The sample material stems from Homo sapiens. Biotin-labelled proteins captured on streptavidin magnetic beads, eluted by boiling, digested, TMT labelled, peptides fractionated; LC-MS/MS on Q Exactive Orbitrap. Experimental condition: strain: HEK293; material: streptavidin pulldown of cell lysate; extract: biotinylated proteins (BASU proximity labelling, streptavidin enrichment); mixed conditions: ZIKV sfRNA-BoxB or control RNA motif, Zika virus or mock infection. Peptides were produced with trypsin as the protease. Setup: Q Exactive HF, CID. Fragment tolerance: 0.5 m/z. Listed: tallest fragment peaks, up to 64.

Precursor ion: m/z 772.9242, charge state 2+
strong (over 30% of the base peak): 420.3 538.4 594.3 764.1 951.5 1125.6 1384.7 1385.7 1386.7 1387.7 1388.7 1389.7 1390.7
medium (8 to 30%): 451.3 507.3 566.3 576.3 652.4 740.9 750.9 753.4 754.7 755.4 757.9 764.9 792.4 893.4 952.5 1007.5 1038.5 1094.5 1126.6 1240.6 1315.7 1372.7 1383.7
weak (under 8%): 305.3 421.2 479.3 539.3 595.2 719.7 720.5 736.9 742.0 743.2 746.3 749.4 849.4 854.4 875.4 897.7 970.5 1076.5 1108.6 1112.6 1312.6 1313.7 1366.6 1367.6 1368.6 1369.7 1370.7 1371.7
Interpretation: [TMTpro]-DSSPTTNSK[TMTpro], probability 0.99
Molecular formula: C52[13C]14H111N13[15N]4O24
Error: -0.0 ppm
Intensity explained: 53%
Source protein: Eukaryotic translation initiation factor 4E transporter (EIF4ENIF1, Q9NRA8)
Order not fixed by the main ion series: none
Ions assigned:
420.3 b1
421.2 b1 isotope
451.3 y1
479.3 a2
507.3 b2
538.4 y2
539.3 y2 isotope
566.3 a3
576.3 b3-H2O
594.3 b3
595.2 b3 isotope
652.4 y3
753.4 y4
764.1 parent-H2O++
792.4 b5
854.4 y5
875.4 b6-H2O
893.4 b6
951.5 y6
952.5 y6 isotope
1007.5 b7
1038.5 y7
1076.5 b8-H2O
1094.5 b8
1108.6 y8-NH3
1125.6 y8
1126.6 y8 isotope